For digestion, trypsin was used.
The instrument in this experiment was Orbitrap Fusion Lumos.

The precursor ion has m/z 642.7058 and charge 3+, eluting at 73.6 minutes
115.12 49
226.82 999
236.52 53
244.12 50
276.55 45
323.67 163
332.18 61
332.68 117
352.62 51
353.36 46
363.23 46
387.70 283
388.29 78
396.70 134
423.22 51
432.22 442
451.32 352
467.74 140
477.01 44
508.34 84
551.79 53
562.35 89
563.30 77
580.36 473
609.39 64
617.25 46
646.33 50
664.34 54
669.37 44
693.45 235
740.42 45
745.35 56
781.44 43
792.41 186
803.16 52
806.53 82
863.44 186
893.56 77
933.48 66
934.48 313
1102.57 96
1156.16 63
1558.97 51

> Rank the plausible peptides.
* (tmtpro)-EQ(deam)TQAAVSLLEK(tmtpro) | confident, 98%

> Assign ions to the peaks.
451.32 [y1]; 562.35 [y2-H2O]; 563.30 [b2]; 580.36 [y2]; 646.33 [b3-H2O]; 664.34 [b3]; 693.45 [y3]; 792.41 [b4]; 806.53 [y4]; 863.44 [b5]; 893.56 [y5]; 934.48 [b6]; 1102.57 [b8-H2O]

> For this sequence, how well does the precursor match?
The calculated value is m/z 642.7062, and the resulting error is -0.6 ppm.

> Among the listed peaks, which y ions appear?
y1, y2, y3, y4 and y5.

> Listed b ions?
b2, b3, b4, b5 and b6.